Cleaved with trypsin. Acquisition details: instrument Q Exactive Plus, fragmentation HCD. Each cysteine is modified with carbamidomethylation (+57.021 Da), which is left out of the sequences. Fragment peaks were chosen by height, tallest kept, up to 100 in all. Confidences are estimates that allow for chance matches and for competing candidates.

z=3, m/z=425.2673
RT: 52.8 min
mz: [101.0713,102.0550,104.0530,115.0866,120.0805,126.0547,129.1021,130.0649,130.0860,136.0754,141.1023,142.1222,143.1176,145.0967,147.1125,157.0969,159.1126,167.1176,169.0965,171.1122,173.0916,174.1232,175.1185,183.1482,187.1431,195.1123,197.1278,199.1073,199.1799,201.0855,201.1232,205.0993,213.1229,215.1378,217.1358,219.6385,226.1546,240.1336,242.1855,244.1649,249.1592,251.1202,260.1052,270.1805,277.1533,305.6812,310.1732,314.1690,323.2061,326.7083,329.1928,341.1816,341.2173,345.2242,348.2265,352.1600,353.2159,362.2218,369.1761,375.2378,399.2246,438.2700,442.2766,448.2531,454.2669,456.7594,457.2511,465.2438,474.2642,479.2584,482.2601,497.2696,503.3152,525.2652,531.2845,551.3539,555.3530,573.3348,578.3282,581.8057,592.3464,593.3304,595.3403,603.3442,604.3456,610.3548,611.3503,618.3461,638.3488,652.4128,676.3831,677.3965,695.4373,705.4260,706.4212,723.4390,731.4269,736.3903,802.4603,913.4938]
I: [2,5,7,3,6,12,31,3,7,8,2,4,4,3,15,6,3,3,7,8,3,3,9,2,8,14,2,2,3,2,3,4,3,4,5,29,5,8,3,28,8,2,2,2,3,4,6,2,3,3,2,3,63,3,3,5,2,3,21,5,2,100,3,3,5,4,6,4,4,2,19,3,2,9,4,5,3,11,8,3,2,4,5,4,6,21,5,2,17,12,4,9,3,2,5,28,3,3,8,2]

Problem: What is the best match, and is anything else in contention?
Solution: IKPAAELIPPPK, 0.99

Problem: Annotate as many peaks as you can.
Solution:
- 147.1125: y1
- 244.1649: y2
- 341.2173: y3
- 171.1122: y3++
- 438.2700: y4
- 219.6385: y4++
- 551.3539: y5
- 242.1855: b2
- 610.3548: b6
- 305.6812: b6++
- 723.4390: b7
- 362.2218: b7++
- 129.1021: y1-H2O
- 130.0860: y1-NH3
- 226.1546: y2-H2O
- 323.2061: y3-H2O
- 197.1278: b4-NH3++
- 592.3464: b6-H2O
- 593.3304: b6-NH3
- 705.4260: b7-H2O
- 353.2159: b7-H2O++
- 141.1023: int(PA-CO)
- 167.1176: int(PP-CO)
- 169.0965: int(PA)
- 173.0916: int(AE-CO)
- 195.1123: int(PP)
- 201.0855: int(AE)
- 240.1336: int(PAA)
- 314.1690: int(AEL)
- 369.1761: int(PAAE)
- 482.2601: int(PAAEL)
- 595.3403: int(PAAELI)
- 102.0550: imm(E)
Likely also present: LTMQALDKVEK, 3+, precursor 425.90. Ions: b2 215.1378, y4 503.3152, y5 618.3461, y6 731.4269, y7 802.4603